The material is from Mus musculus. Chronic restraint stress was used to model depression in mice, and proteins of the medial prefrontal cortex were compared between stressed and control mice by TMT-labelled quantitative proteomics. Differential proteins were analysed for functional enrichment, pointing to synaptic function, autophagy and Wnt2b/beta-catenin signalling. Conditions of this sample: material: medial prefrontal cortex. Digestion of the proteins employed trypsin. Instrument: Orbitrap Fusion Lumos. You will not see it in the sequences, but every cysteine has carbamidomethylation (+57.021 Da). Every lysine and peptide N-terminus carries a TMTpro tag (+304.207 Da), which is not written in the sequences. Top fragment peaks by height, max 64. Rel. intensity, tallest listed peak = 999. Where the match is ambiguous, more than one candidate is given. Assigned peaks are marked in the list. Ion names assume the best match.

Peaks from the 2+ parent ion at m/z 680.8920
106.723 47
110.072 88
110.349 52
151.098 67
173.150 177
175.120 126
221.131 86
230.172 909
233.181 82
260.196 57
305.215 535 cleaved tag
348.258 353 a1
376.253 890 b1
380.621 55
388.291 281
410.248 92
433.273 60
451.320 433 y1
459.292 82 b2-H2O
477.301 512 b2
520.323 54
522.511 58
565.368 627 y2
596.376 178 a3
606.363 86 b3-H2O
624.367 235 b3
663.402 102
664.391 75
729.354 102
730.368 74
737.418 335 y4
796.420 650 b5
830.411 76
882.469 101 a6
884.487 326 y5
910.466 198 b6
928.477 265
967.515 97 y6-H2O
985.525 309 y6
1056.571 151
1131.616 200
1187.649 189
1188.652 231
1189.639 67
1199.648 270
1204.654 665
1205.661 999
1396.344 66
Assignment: ATFGDNK 0.98
Modified residues: only the fixed ones
Chemical formula: C48[13C]14H99N11[15N]4O18
Theoretical neutral mass: 1359.7644 Da
Error: +3.7 ppm
Matched intensity: 51%
Backbone bonds with an ion: 5 of 6
Protein: Prolyl endopeptidase-like (Prepl, Q8C167)
Taxon: Mus musculus
Observed mass: 1359.769 Da
Residues whose order the peaks leave open: G4-D5